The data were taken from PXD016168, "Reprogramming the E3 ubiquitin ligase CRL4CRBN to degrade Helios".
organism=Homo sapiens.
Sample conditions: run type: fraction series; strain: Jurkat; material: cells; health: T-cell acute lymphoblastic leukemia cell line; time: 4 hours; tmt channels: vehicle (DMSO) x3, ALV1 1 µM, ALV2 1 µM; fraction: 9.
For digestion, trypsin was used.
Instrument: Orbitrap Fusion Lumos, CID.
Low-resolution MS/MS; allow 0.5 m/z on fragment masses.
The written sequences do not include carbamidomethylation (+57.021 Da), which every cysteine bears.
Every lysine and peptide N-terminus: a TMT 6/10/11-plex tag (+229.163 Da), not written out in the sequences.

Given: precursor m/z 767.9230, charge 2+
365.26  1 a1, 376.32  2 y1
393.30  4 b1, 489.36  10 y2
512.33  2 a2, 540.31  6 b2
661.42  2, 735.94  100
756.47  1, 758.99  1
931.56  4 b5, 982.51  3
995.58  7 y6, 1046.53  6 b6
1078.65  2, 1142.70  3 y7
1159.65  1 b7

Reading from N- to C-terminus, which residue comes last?
It is lysine (K).

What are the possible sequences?
YFPFM(+15.99)DLK [near certain]

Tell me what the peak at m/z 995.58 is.
m/z 995.58 corresponds to y6, i.e. the last 6 residues (PFMDLK), charge 1+.

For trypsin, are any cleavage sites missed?
Count: 0.

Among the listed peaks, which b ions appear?
b1, b2, b5, b6 and b7.